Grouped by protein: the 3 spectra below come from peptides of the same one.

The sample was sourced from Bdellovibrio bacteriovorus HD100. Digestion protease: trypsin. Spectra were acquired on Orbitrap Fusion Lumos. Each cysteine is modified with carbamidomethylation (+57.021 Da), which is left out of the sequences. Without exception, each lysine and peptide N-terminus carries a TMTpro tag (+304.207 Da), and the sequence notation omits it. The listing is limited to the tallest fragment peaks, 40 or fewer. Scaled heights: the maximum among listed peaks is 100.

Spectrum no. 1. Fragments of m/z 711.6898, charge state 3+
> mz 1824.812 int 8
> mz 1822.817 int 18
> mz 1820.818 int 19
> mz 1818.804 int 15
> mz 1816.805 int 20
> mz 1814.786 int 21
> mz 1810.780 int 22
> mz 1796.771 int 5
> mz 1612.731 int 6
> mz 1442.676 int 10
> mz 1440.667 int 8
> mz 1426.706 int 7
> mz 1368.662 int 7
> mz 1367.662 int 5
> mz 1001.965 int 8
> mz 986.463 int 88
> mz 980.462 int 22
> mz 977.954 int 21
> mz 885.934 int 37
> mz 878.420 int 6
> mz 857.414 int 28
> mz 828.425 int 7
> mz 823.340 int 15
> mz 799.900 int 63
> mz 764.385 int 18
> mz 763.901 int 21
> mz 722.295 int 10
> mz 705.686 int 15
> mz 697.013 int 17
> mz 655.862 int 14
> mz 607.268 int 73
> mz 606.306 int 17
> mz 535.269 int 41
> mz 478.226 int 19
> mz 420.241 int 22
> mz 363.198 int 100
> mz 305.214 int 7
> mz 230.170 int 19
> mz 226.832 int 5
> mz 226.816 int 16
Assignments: 305.214 is intact tag; 363.198 is y3; 420.241 is b1; 478.226 is y4; 535.269 is b2; 606.306 is b3; 607.268 is y5; 655.862 is b7^2+; 705.686 is precursor-H2O^3+; 722.295 is y6; 763.901 is b9^2+; 799.900 is y12^2+; 823.340 is y7; 828.425 is b10^2+; 857.414 is y13^2+; 878.420 is b6; 885.934 is b11^2+; 1426.706 is y10
Assignment: DDATGNKTDEDSTR, firm, 99%

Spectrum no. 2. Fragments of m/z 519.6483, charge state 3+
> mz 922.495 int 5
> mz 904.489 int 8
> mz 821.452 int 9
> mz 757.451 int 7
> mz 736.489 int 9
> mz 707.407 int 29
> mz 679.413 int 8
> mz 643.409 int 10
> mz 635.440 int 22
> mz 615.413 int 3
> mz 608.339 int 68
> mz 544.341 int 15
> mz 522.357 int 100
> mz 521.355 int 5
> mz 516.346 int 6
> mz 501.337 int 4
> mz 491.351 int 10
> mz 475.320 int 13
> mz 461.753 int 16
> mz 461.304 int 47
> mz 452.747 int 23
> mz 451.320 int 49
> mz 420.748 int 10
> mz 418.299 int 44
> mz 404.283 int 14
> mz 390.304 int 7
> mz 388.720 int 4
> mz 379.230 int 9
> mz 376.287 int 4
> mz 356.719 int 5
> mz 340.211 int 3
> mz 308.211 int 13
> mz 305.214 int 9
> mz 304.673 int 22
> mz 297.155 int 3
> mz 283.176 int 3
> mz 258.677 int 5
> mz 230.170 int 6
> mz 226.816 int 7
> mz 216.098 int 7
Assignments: 216.098 is int NT; 305.214 is intact tag; 376.287 is a1; 404.283 is b1; 451.320 is y1; 461.304 is b2; 522.357 is y2; 544.341 is b3-CH4SO; 608.339 is b3; 635.440 is y3; 643.409 is b4-CH4SO; 679.413 is a4; 707.407 is b4; 736.489 is y4; 757.451 is b5-CH4SO; 821.452 is b5; 904.489 is b6-H2O; 922.495 is b6
Assignment: VGM(+15.99)VNTLAK, firm, 99%

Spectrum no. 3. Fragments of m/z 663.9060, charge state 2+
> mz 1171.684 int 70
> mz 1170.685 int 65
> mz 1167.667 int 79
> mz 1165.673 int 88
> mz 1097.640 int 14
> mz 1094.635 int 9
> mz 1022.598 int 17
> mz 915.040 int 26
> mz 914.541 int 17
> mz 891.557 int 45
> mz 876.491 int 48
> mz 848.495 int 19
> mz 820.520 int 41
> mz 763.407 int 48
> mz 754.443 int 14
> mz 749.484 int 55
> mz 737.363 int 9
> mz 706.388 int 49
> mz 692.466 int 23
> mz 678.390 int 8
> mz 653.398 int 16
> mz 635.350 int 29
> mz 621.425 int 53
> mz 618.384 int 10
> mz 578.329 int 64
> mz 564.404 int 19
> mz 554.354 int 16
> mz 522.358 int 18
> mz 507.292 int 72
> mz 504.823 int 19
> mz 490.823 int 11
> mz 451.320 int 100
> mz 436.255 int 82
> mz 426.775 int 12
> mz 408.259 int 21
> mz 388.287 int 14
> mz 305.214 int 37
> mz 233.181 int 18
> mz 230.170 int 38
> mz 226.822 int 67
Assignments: 305.214 is intact tag; 408.259 is a1; 436.255 is b1; 451.320 is y1; 507.292 is b2; 564.404 is y2; 578.329 is b3; 621.425 is y3; 635.350 is b4; 678.390 is a5; 692.466 is y4; 706.388 is b5; 749.484 is y5; 763.407 is b6; 820.520 is y6; 848.495 is a7; 876.491 is b7; 891.557 is y7
Assignment: MAAGAGIK, firm, 99%

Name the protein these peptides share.
Major outer membrane protein (Bd0427, Q6MQN4).

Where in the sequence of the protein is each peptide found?
VGMVNTLAK (234-242), DDATGNKTDEDSTR (299-312), MAAGAGIK (313-320).

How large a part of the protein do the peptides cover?
31 of its 353 residues (9%).